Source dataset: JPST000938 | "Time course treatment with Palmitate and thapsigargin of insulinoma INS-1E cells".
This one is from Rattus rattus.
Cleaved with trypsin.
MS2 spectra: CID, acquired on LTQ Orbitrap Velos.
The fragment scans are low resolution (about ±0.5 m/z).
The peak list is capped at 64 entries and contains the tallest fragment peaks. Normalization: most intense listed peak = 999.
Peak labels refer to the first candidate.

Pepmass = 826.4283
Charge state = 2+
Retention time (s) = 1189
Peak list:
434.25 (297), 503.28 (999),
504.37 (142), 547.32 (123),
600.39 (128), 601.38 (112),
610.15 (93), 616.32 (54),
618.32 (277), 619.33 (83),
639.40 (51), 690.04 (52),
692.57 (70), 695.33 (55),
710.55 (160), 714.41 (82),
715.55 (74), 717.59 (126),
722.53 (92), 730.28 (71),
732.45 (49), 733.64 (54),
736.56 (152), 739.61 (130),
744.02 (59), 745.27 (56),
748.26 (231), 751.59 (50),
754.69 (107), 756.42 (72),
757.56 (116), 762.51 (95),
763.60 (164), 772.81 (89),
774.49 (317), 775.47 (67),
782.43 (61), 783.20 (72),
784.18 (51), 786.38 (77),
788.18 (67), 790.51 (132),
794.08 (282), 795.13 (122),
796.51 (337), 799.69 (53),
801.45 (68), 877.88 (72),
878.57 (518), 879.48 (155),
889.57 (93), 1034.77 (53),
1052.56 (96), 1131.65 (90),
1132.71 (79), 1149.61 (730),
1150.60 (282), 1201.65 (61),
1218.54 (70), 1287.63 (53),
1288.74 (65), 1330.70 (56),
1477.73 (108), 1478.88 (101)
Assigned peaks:
y5	503.28
y6 +D	618.32
y7 +R	774.49
y8 +D	889.57
b1 +(itraq8)-E	434.25
b2 +L	547.32
b4 +SE	763.60
b5 +D	878.57
b7 +RD	1149.61
b11	1477.73
b11++	739.61
y6-H2O	600.39
y7-H2O	756.42
y11-NH3	1201.65
b3-H2O	616.32
b7-H2O	1131.65
y5 13C	504.37
y6 13C	619.33
y7 13C	775.47
b5 13C	879.48
b7-H2O 13C	1132.71
b7 13C	1150.60
b11 13C	1478.88
Proposed peptide: (itraq8)-ELSEDRDSGIAR
How sure: 0.99
PTMs: an iTRAQ 8-plex tag on the N-terminus
Share of listed intensity explained: 57%
Bond coverage: 7 of 11
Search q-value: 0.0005
Observed mass: 1650.842 Da
Order not shown by the fragments: S3-E4, S8-A11